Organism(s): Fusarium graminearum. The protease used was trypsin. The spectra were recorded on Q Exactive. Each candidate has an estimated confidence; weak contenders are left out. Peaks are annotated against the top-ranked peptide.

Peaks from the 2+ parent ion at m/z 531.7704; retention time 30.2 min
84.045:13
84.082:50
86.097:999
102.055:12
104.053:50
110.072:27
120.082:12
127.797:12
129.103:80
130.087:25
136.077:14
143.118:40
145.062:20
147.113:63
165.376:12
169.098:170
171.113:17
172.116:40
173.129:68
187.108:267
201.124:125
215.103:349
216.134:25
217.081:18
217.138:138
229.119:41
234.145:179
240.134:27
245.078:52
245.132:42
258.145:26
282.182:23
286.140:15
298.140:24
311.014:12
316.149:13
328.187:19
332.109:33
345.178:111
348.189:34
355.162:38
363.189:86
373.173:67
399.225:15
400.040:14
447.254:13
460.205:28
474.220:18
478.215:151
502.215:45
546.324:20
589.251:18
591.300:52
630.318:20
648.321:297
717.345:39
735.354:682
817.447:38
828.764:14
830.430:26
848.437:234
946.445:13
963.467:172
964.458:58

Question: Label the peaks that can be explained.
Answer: immonium E-H2O 84.045, immonium K-NH3 84.082, immonium L/I 86.097, immonium E 102.055, y1-H2O 129.103, y1-NH3 130.087, int GL-CO 143.118, int SG 145.062, y1 147.113, int GL 171.113, int IS-CO 173.129, a2 187.108, int IS 201.124, b2 215.103, y2-H2O 216.134, int ES 217.081, int DI 229.119, y2 234.145, int ISG-H2O 240.134, int DE 245.078, int ISG 258.145, int GLD 286.140, y6-NH3++ 316.149, b3 328.187, int DES 332.109, y3-H2O 345.178, y3 363.189, int DISG 373.173, y4-H2O 460.205, y4 478.215, y5 591.300, y6 648.321, y7-H2O 717.345, y7 735.354, y8-H2O 830.430, y8 848.437, y9-NH3 946.445, y9 963.467

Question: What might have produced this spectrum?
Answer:
1. VDISGLDESK | 0.99

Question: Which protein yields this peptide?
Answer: 60S ribosomal protein L6 (FUG_LOCUS257870, A0A2H3GA00, Gibberella zeae), residues 109 to 118.

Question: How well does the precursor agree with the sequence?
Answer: Taking 531.7693 as the calculated m/z, the error equals +2.0 ppm.